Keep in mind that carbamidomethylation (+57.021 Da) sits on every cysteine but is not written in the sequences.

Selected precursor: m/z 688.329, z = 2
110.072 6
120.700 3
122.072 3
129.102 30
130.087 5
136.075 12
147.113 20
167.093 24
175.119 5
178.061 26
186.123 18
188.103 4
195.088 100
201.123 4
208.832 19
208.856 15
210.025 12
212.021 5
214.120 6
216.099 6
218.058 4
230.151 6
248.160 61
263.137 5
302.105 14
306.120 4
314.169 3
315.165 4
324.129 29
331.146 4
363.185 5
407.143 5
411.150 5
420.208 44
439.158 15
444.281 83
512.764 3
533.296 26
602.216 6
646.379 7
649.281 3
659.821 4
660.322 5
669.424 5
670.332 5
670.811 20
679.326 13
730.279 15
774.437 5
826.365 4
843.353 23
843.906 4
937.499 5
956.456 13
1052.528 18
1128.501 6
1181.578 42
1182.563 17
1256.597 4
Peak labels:
y1: 147.113
y2: 248.160
y3: 363.185
y4: 420.208
y5: 533.296
y6: 646.379
y7: 774.437
y8: 937.499
y9: 1052.528
y10: 1181.578
y11(2+): 659.821
b2: 195.088
b3: 324.129
b4: 439.158
b5: 602.216
b6: 730.279
b7: 843.353
b8: 956.456
b10: 1128.501
y1-H2O: 129.102
y1-NH3: 130.087
y2-H2O: 230.151
b3-H2O: 306.120
a2: 167.093
p-H2O(2+): 679.326
immonium H: 110.072
immonium Y: 136.075
y11(2+) 13C: 660.322
Plausible peptides:
  GHEDYQIIGDTK: 99%
Molecular formula: C59H90N16O22 | Calculated mass: 1374.6416 Da | Bond coverage: 11 of 11 | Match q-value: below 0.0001 | Protein match: UDP-N-acetylmuramoyl-L-alanyl-D-glutamate--2,6-diaminopimelate ligase (murE, A0A3S6QQ19) | Residues: 464-475 | Observed mass: 1374.643 Da | Order not fixed by the main ion series: none

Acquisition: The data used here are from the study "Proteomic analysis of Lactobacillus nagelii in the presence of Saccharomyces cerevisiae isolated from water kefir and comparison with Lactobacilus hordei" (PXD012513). Sample details: organism: Liquorilactobacillus hordei; strain: TMW 1.1822; material: whole culture cells; treatment: none (single culture); time: 10 hour; medium: water kefir medium. Protease: trypsin. Fragmentation was carried out by HCD, with Q Exactive HF as the instrument.